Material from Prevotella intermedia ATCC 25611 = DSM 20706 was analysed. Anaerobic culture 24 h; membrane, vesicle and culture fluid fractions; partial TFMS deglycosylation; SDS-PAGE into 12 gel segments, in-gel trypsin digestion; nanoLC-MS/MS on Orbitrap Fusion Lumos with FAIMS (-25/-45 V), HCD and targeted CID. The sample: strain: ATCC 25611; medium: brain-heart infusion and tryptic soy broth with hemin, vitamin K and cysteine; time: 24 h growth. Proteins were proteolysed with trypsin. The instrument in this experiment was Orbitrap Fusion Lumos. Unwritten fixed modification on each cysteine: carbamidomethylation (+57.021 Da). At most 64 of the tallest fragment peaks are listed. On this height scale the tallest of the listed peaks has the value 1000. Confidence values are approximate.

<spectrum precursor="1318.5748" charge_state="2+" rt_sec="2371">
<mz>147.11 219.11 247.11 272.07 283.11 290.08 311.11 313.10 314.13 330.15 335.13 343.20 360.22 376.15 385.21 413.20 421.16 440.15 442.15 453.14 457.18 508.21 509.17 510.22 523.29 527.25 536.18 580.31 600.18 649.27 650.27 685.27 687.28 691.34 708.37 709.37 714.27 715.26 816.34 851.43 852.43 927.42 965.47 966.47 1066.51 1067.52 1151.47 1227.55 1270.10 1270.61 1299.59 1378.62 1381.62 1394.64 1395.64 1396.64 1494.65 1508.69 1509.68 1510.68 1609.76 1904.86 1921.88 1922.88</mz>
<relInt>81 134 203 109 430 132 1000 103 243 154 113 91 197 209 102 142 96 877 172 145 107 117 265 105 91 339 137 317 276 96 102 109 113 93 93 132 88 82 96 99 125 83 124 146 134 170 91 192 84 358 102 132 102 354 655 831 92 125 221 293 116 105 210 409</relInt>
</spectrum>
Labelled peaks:
* 311.11 = b2
* 440.15 = b3
* 283.11 = a2
* 527.25 = int. PTDVN
* 580.31 = y5
* 314.13 = int. PTD
* 376.15 = b3-CH4SO
* 247.11 = b2-CH4SO
* 360.22 = y3
* 413.20 = int. PTDV
* 335.13 = int. GYN
* 708.37 = y6
* 691.34 = y6-NH3
* 343.20 = y3-NH3
* 523.29 = y4
* 147.11 = y1
Top candidate: M(+15.99)YEFLPTDVNPTCTNEQGYNVK [probable, 90%]
Modifications: oxidation on M1 | Molecular formula: C114H170N28O40S2 | Calculated mass: 2635.1571 Da | Explained intensity: 35% | Bonds covered: 7 of 21 | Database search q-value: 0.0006 | Organism: Prevotella intermedia | Stretches of unproven order: M1-Y2, F4-E16, N20-V21